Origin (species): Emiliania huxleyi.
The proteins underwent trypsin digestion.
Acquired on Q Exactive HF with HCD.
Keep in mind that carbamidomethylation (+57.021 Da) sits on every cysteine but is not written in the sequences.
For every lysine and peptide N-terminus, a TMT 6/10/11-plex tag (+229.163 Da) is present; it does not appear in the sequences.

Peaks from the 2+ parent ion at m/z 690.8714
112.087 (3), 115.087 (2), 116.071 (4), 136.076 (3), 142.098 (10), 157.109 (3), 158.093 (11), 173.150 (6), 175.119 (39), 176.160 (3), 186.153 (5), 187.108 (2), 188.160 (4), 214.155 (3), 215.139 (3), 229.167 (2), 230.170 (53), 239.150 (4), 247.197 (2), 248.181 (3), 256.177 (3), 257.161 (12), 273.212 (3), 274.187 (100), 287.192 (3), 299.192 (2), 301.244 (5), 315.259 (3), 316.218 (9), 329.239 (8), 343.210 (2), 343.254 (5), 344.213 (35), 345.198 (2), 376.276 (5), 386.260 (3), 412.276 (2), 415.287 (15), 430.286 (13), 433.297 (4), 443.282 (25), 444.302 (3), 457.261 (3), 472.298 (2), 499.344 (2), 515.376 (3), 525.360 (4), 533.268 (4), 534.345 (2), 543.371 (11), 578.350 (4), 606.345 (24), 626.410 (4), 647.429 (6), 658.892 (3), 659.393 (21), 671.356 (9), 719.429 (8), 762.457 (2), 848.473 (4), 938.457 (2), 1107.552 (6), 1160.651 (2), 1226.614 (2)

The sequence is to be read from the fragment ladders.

The precursor ion at m/z 690.8714 carries charge 2+, so its neutral mass is 1379.728 Da.

From the C-terminus, the y series, with water plus one proton (19.018) as its origin:
y1 175.119: +156.101 = R
y2 274.187: +99.068 = V
y? 533.268: +259.081 = perhaps C(+57.02) + V, or M + Q (order unknown)
y? 938.457: +405.189 = residues not identified by this step
Subtract the last y ion from the whole peptide (MH+): 442.28 = perhaps G + R, or N + V, after taking off the terminal +229.16 (order unknown)

Reading from the N-terminal end, the b series starts at a proton (1.007):
b1 344.213: +343.206 = N with the terminal +229.16
b2 443.282: +99.069 = V
b3 606.345: +163.063 = Y
b4 719.429: +113.084 = L/I
b5 848.473: +129.044 = E
b? 1107.552: +259.079 = residues not identified by this step
Delta mass, final b ion to full peptide (MH+ minus water): 255.17 = perhaps R + V (order unknown)

From these steps alone: NVYLE[259.079 Da]VR. Read L as L or I.

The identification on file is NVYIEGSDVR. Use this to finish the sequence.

GSD accounts for the 259.079 gap (calc. 259.080).
Its calculated mass is 1379.725 Da, and the precursor gives 1379.728.

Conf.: 0.99
What each peak is: 112.087 imm R-NH3 | 136.076 imm Y | 157.109 y1-H2O | 158.093 y1-NH3 | 175.119 y1 | 230.170 intact tag | 256.177 y2-H2O | 257.161 y2-NH3 | 274.187 y2 | 316.218 a1 | 344.213 b1 | 415.287 a2 | 443.282 b2 | 533.268 y5 | 578.350 a3 | 606.345 b3 | 719.429 b4 | 848.473 b5 | 938.457 y8 | 1107.552 b8